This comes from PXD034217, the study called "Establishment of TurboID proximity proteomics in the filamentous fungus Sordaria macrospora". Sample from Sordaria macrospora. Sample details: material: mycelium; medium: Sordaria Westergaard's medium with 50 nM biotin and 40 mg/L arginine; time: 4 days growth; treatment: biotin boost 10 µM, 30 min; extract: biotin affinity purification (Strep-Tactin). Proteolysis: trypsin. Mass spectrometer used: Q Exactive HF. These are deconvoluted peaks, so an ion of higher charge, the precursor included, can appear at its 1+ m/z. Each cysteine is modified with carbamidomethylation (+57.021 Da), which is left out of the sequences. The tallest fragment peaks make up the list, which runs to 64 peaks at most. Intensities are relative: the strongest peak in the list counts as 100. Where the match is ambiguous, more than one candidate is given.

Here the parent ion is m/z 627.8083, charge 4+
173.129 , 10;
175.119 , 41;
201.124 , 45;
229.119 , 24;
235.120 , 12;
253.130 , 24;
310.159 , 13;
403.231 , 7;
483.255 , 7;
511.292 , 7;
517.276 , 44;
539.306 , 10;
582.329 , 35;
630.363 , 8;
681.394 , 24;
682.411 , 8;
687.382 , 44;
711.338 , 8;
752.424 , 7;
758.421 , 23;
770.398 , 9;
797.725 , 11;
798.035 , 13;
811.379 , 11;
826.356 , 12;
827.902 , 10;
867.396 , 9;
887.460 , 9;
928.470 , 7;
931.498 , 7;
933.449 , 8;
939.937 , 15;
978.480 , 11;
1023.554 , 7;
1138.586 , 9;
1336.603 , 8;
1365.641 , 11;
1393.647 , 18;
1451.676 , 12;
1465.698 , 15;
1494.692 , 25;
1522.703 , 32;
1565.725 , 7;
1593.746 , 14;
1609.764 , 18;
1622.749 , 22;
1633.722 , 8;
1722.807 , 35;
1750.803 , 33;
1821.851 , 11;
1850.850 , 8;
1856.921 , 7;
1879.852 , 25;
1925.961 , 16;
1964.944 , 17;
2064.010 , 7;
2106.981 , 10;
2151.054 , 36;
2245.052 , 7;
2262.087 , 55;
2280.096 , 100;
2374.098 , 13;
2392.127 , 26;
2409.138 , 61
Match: VEESVVNQGWITLQEAGINLDR and a potassium ion in place of a proton (+37.956 Da), position not fixed by the fragments
Conf.: 0.90
Source protein: Bifunctional ligase/repressor BirA (birA, P06709)
Residues: 214-235
Taxon: Escherichia coli
Precursor neutral mass: 2507.204 Da
Labelled peaks:
175.119	y1
201.124	a2
229.119	b2
403.231	y3
517.276	y4
630.363	y5
687.382	y6
758.421	y7
933.449	y16++
1722.807	a15
1750.803	b15
1821.851	b16
1964.944	y17
2064.010	y18
2151.054	y19
2262.087	y20-H2O
2280.096	y20
2392.127	y21-NH3
2409.138	y21